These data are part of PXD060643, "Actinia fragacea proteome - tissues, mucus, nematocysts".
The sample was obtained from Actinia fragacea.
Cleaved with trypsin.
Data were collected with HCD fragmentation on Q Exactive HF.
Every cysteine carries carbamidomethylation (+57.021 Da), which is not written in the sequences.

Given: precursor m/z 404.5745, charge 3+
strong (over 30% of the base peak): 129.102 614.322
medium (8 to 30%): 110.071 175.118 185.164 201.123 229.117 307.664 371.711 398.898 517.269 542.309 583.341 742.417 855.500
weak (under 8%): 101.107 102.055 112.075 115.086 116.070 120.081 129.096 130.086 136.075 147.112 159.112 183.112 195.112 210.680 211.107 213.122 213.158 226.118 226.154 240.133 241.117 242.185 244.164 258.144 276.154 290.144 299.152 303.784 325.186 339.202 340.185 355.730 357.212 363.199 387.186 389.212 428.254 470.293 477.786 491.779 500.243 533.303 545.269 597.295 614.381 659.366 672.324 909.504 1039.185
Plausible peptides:
  KEVIKPQVDR (confidence 99%)
Modified residues: none
Chemical formula: C53H94N16O16
Precursor mass error: -1.4 ppm
Backbone bonds with an ion: 9 of 9
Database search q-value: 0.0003
Measured neutral mass: 1210.702 Da
Peak identities: 101.11 a(1) | 102.06 immonium E | 175.12 y(1) | 185.16 int(VI-28) | 195.11 y(3)^2 | 201.12 int(EV-28) | 211.11 int(EV-18) | 213.16 int(VI) | 226.12 int(PQ) | 226.15 int(KP) | 229.12 int(EV) | 240.13 b(2)-18 | 241.12 b(2)-17 | 242.19 int(IK) | 258.14 b(2) | 290.14 y(2) | 299.15 y(5)-17^2 | 307.66 y(5)^2 | 325.19 int(PQV) | 339.20 b(3)-18 | 340.19 b(3)-17 | 357.21 b(3) | 363.20 y(6)-17^2 | 371.71 y(6)^2 | 389.21 y(3) | 398.90 p-17^3 | 428.25 y(7)^2 | 470.29 b(4) | 477.79 y(8)^2 | 500.24 y(4)-17 | 517.27 y(4) | 533.30 y(9)-18^2 | 542.31 y(9)^2 | 597.30 y(5)-17 | 614.32 y(5) | 742.42 y(6) | 855.50 y(7)